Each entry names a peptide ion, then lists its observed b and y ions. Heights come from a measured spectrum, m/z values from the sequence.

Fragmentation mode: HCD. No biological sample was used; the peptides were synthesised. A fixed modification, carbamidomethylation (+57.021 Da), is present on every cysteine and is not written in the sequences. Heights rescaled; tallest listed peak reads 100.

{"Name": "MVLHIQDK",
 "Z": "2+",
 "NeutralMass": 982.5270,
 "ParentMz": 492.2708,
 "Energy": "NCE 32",
 "peaks": [[147.113, 22, "y1"], [231.116, 79, "b2"], [262.140, 23, "y2"], [320.674, 47, "y5++"], [344.200, 5, "b3"], [377.216, 67, "y6++"], [390.198, 32, "y3"], [426.751, 23, "y7++"], [481.259, 19, "b4"], [503.282, 67, "y4"], [594.343, 10, "b5"], [640.341, 78, "y5"], [722.402, 4, "b6"], [753.425, 100, "y6"], [837.429, 7, "b7"], [852.494, 23, "y7"]]}

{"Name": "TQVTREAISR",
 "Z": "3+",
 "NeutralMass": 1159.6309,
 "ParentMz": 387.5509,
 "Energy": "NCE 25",
 "peaks": [[175.119, 3, "y1"], [230.114, 14, "b2"], [262.151, 2, "y2"], [366.212, 3, "y6++"], [375.235, 2, "y3"], [416.735, 21, "y7++"], [446.272, 1, "y4"], [466.270, 100, "y8++"], [530.299, 27, "y9++"]]}

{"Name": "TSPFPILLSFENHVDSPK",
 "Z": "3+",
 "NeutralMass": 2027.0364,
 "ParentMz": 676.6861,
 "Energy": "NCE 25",
 "peaks": [[189.087, 16, "b2"], [244.166, 2, "y2"], [331.198, 5, "y3"], [433.208, 2, "b4"], [446.225, 2, "y4"], [580.273, 2, "y10++"], [636.815, 4, "y11++"], [643.345, 4, "b6"], [693.357, 8, "y12++"], [749.899, 3, "y13++"], [796.395, 2, "y7"], [798.425, 100, "y14++"], [871.959, 8, "y15++"], [920.486, 31, "y16++"], [925.437, 2, "y8"], [1072.506, 2, "y9"], [1159.538, 6, "y10"], [1272.622, 3, "y11"], [1385.706, 2, "y12"]]}

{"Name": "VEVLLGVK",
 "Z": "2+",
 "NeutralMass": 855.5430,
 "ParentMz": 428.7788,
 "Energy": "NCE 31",
 "peaks": [[147.113, 18, "y1"], [229.118, 69, "b2"], [246.181, 8, "y2"], [303.203, 43, "y3"], [328.187, 7, "b3"], [416.287, 45, "y4"], [529.371, 37, "y5"], [611.376, 3, "b6"], [628.439, 100, "y6"], [757.482, 59, "y7"]]}

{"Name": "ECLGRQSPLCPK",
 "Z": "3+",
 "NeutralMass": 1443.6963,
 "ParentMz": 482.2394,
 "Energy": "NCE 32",
 "peaks": [[147.113, 25, "y1"], [244.166, 69, "y2"], [290.081, 10, "b2"], [307.670, 17, "y5++"], [404.196, 29, "y3"], [415.215, 2, "y7++"], [464.719, 2, "b8++"], [493.266, 5, "y8++"], [517.280, 12, "y4"], [521.777, 100, "y9++"], [578.319, 71, "y10++"], [614.333, 47, "y5"], [658.334, 20, "y11++"], [701.365, 8, "y6"], [829.424, 2, "y7"]]}

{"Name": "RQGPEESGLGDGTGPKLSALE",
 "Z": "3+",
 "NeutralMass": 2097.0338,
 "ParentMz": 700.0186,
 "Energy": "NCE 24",
 "peaks": [[148.060, 100, "y1"], [261.145, 42, "y2"], [285.167, 5, "b2"], [332.182, 4, "y3"], [342.188, 2, "b3"], [349.167, 1, "b6++"], [379.226, 2, "y7++"], [392.683, 2, "b7++"], [419.214, 2, "y4"], [421.194, 5, "b8++"], [477.736, 13, "b9++"], [506.246, 7, "b10++"], [563.760, 8, "b11++"], [568.284, 4, "b5"], [572.796, 3, "y12++"], [592.271, 6, "b12++"], [629.338, 2, "y13++"], [642.794, 10, "b13++"], [671.305, 6, "b14++"], [697.326, 6, "b6"], [757.445, 10, "y7"], [783.879, 3, "b16++"], [784.358, 5, "b7"], [814.467, 13, "y8"], [840.421, 6, "b17++"], [841.380, 13, "b8"], [883.937, 8, "b18++"], [915.515, 3, "y9"], [919.456, 60, "b19++"], [954.464, 9, "b9"], [972.536, 4, "y10"], [975.998, 36, "b20++"], [1011.485, 3, "b10"], [1087.563, 3, "y11"], [1126.512, 5, "b11"], [1144.584, 6, "y12"], [1183.534, 2, "b12"], [1284.582, 3, "b13"], [1341.603, 2, "b14"]]}

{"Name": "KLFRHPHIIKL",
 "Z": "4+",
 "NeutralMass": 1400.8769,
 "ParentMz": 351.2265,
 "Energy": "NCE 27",
 "peaks": [[132.102, 51, "y1"], [242.186, 26, "b2"], [243.686, 10, "y4++"], [260.197, 78, "y2"], [312.216, 22, "y5++"], [341.711, 24, "b5++"], [360.742, 60, "y6++"], [373.281, 46, "y3"], [381.570, 4, "b9+++"], [387.573, 24, "y9+++"], [425.268, 100, "y10+++"], [458.767, 43, "b7++"], [486.365, 22, "y4"], [515.309, 28, "b8++"], [545.356, 6, "b4"], [571.851, 25, "b9++"], [580.856, 57, "y9++"], [623.424, 10, "y5"], [682.415, 9, "b5"]]}

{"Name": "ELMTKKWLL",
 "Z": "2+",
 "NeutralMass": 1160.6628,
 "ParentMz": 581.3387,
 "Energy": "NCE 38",
 "peaks": [[132.102, 29, "y1"], [243.134, 100, "b2"], [245.186, 33, "y2"], [344.231, 2, "y5++"], [374.174, 9, "b3"], [394.755, 6, "y6++"], [431.265, 5, "y3"], [459.249, 2, "b7++"], [460.275, 20, "y7++"], [475.222, 4, "b4"], [515.791, 7, "b8++"], [516.817, 7, "y8++"], [559.360, 43, "y4"], [687.455, 26, "y5"], [731.412, 8, "b6"], [917.491, 8, "b7"], [919.543, 15, "y7"], [1030.575, 2, "b8"]]}

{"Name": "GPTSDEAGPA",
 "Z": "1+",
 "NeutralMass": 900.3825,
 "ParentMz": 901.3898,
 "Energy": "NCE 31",
 "peaks": [[187.108, 80, "y2"], [244.129, 48, "y3"], [458.188, 57, "b5"], [587.231, 54, "b6"], [658.268, 71, "b7"], [715.289, 100, "b8"]]}

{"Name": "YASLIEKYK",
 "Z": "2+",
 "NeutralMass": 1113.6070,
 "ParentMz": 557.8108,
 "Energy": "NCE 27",
 "peaks": [[147.113, 9, "y1"], [235.108, 57, "b2"], [310.176, 9, "y2"], [322.140, 20, "b3"], [340.703, 2, "y5++"], [397.245, 2, "y6++"], [435.224, 6, "b4"], [438.271, 11, "y3"], [440.761, 42, "y7++"], [476.279, 22, "y8++"], [548.308, 5, "b5"], [567.314, 25, "y4"], [677.350, 3, "b6"], [680.398, 44, "y5"], [793.482, 21, "y6"], [805.445, 3, "b7"], [880.514, 100, "y7"], [951.551, 26, "y8"], [968.509, 6, "b8"]]}

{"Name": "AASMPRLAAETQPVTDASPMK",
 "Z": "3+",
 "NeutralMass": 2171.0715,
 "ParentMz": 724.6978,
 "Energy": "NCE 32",
 "peaks": [[143.081, 19, "b2"], [147.113, 15, "y1"], [230.114, 30, "b3"], [267.141, 5, "y5++"], [278.153, 3, "y2"], [361.154, 3, "b4"], [375.206, 32, "y3"], [462.238, 13, "y4"], [473.239, 24, "y9++"], [499.758, 2, "b10++"], [533.275, 17, "y5"], [550.282, 7, "b11++"], [614.308, 2, "b6"], [648.302, 9, "y6"], [727.392, 5, "b7"], [749.350, 42, "y7"], [798.429, 7, "b8"], [820.409, 2, "b16++"], [848.418, 14, "y8"], [869.466, 14, "b9"], [906.470, 11, "y17++"], [945.471, 100, "y9"], [998.509, 34, "b10"], [1015.506, 6, "y19++"], [1099.556, 11, "b11"], [1174.577, 2, "y11"], [1227.615, 22, "b12"]]}

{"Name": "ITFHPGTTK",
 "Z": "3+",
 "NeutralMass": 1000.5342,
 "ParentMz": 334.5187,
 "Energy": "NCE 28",
 "peaks": [[147.113, 10, "y1"], [215.139, 3, "b2"], [248.160, 8, "y2"], [252.145, 7, "y5++"], [320.674, 32, "y6++"], [349.208, 4, "y3"], [394.208, 7, "y7++"], [406.230, 15, "y4"], [444.732, 12, "y8++"], [503.282, 100, "y5"], [640.341, 22, "y6"], [787.410, 1, "y7"]]}